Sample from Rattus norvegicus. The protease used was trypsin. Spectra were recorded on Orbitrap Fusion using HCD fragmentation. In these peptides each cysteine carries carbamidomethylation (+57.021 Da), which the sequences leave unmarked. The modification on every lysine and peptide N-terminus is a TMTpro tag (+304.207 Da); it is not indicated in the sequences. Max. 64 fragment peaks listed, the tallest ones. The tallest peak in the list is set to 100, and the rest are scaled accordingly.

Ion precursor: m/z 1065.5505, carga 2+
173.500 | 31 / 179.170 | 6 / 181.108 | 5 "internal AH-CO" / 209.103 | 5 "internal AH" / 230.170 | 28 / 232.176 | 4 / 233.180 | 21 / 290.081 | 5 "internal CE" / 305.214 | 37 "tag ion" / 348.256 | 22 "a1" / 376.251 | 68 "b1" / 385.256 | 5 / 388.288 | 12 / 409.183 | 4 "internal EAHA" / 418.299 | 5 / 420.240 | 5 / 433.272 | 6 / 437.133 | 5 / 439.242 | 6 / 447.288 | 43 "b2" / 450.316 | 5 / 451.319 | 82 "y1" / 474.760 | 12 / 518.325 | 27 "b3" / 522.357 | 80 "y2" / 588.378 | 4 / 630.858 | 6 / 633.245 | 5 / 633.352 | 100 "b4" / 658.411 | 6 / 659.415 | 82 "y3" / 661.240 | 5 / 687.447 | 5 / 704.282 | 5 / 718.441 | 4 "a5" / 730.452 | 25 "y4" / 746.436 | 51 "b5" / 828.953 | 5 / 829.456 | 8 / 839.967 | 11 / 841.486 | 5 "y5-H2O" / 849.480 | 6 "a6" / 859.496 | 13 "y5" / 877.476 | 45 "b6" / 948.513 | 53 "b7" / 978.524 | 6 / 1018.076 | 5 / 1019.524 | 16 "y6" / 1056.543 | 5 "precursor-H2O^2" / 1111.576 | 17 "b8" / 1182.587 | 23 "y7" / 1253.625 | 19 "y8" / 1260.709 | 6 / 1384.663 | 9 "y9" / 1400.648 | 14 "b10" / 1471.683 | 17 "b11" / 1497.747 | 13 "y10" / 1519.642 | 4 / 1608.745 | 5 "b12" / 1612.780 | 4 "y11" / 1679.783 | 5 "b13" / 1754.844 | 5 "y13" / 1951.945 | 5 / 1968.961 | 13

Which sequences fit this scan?
AAADLMAYCEAHAK (0.99)

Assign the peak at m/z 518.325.
The signal at m/z 518.325 corresponds to b3, namely the first 3 residues (AAA), charge 1+.